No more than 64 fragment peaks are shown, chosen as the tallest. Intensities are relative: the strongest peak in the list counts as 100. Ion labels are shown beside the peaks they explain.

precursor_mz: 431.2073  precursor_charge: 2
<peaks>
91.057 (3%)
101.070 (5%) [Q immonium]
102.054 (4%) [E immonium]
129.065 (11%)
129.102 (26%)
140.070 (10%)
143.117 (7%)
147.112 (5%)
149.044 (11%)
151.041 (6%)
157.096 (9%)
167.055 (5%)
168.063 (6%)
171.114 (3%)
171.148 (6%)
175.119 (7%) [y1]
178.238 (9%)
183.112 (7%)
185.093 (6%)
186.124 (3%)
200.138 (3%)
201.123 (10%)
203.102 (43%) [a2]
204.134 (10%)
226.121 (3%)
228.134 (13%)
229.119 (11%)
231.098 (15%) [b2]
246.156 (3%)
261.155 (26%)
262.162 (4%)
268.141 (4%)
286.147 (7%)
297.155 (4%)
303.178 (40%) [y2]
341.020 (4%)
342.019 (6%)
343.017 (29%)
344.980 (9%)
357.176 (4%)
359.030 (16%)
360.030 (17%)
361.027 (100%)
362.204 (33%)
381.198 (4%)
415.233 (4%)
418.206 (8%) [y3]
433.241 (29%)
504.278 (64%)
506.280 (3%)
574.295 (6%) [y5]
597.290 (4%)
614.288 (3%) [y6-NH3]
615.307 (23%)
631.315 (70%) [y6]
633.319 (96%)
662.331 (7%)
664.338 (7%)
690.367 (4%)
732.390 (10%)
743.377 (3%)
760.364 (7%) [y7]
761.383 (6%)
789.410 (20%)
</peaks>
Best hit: TEGGVDQR
Assignment confidence: very high, 99%
Could also be: none in contention
Mods: none | Mass error: +1.4 ppm | Backbone bonds with an ion: 6 of 7 | Order not fixed by the main ion series: G4-V5

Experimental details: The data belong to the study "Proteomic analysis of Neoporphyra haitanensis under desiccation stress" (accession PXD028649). Sample source (organism): Pyropia haitanensis. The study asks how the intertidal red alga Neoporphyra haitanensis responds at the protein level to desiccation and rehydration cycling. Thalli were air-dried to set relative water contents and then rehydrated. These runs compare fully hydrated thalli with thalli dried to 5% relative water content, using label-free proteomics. The sample: material: thalli; treatment: desiccation to 5% relative water content. Cleaved with trypsin. MS/MS on Orbitrap Fusion Lumos, fragmentation by HCD.